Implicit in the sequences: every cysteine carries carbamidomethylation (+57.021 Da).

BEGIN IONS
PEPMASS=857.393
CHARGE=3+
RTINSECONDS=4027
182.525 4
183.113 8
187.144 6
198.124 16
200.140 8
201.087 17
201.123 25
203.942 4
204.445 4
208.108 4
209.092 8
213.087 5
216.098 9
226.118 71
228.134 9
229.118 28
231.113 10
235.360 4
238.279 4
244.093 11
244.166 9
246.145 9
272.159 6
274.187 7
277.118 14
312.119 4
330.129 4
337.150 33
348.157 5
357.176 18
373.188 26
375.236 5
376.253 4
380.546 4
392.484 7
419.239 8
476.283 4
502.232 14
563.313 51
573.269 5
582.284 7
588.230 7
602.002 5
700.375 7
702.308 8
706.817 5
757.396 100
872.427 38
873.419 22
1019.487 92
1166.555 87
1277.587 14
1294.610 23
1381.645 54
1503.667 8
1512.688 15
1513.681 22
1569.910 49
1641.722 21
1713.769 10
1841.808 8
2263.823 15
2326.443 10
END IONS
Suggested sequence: LDQPQFEAEMSQFFDGHSTTVR - 99%
PTMs: none
Molecular formula: C112H164N30O38S
Share of listed intensity explained: 74%
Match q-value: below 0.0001
Measured neutral mass: 2569.157 Da
Peaks accounted for: 757.396 [y7], 1019.487 [y9], 1166.555 [y10], 226.118 [int QP], 1381.645 [y12], 563.313 [y5], 872.427 [y8], 229.118 [b2], 373.188 [int PQF], 201.123 [a2], 1294.610 [y11], 1513.681 [y13 13C], 1641.722 [y14], 357.176 [b3], 201.087 [int EA], 198.124 [int QP-CO], 1512.688 [y13], 1277.587 [y11-NH3], 277.118 [int FE], 502.232 [int PQFE], 244.093 [int DQ], 216.098 [int SQ], 1841.808 [y16], 702.308 [int PQFEAE], 700.375 [y6], 274.187 [y2], 582.284 [b5], 375.236 [y3], 573.269 [int PQFEA], 348.157 [int FEA], 476.283 [y4], 330.129 [int EAE], 312.119 [int EAE-H2O]

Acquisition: Sample: Schistosoma mansoni. Conditions of this sample: material: esophageal fragment; time: adult, 45 days after mouse infection. Protease used: trypsin.